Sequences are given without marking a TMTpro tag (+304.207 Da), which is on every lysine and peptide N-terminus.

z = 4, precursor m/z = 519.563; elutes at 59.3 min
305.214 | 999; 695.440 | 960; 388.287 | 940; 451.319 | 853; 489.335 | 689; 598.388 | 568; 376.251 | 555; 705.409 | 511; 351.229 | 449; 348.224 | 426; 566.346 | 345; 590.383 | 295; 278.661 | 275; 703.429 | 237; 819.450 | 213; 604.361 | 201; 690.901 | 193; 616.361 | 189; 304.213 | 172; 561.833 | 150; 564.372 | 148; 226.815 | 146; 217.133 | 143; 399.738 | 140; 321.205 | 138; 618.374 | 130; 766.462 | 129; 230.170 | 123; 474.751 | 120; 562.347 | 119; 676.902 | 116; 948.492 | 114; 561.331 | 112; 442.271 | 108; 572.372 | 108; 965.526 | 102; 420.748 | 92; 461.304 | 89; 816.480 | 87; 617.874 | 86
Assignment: ALTDNEKPFK 0.99
Elemental formula: C76[13C]21H158N16[15N]6O26; Calculated mass: 2074.2244 Da; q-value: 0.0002; Source protein: Pyruvate dehydrogenase E1 component (ace, Q6MQR6); Protein's organism: Bdellovibrio bacteriovorus; Residues the ladder does not order: none
Fragment annotation:
  305.21 cleaved tag
  348.22 y3 2+
  376.25 b1
  451.32 y1
  489.34 b2
  562.35 internal EK
  564.37 y4 2+
  572.37 b3-H2O
  590.38 b3
  598.39 y2
  690.90 b7 2+
  695.44 y3
  705.41 b4
  819.45 b5
  948.49 b6

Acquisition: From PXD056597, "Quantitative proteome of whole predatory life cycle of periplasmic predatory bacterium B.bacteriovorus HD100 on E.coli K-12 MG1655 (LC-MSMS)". The sample under study is from Bdellovibrio bacteriovorus HD100. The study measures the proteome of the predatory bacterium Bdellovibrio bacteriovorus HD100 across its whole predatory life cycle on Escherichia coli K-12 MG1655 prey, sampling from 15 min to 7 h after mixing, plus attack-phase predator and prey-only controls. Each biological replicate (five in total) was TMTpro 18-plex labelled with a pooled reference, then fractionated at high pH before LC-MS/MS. Recorded for this sample: strain: HD100 and K-12 MG1655; material: cell pellet; genotype: wild type; medium: Ca/HEPES buffer. Protein digestion was performed with trypsin. These spectra were measured on Orbitrap Fusion Lumos.